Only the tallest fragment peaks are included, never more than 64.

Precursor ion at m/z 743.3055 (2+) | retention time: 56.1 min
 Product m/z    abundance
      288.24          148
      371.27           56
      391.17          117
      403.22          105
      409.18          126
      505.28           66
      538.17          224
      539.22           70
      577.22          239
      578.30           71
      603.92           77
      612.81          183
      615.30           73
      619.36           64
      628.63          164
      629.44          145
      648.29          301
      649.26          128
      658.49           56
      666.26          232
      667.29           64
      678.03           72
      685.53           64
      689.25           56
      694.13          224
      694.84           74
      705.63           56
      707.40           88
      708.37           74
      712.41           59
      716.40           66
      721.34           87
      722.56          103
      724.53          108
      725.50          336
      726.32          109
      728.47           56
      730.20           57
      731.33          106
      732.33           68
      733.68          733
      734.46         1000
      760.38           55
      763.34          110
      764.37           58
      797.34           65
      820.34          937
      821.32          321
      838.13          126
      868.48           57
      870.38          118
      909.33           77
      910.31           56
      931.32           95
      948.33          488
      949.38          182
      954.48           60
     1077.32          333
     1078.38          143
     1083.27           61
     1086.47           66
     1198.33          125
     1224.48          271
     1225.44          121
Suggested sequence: C[Carbamidomethyl]TFEQGDAC[Propionamide]DLR (fairly high)
Molecular formula: C59H92N18O23S2
Theoretical neutral mass: 1484.6024 Da
Error: -4.0 ppm
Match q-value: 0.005
Order not fixed by the main ion series: C1-T2, L11-R12
Labelled peaks: {"288.24": "y2", "391.17": "b3-H2O", "403.22": "y3", "409.18": "b3", "538.17": "b4", "577.22": "y4", "578.30": "y4 isotope", "612.81": "y10++", "648.29": "y5", "666.26": "b5", "667.29": "b5 isotope", "734.46": "precursor-H2O++", "763.34": "y6", "764.37": "y6 isotope", "820.34": "y7", "821.32": "y7 isotope", "838.13": "b7", "909.33": "b8", "910.31": "b8 isotope", "931.32": "y8-NH3", "948.33": "y8", "949.38": "y8 isotope", "1077.32": "y9", "1078.38": "y9 isotope", "1083.27": "b9", "1198.33": "b10", "1224.48": "y10", "1225.44": "y10 isotope"}

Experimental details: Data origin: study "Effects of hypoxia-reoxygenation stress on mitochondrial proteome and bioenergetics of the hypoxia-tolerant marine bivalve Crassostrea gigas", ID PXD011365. The sample was obtained from Magallana gigas. Digested with trypsin. Fragmentation | CID. Fragment m/z values are accurate only to about 0.5.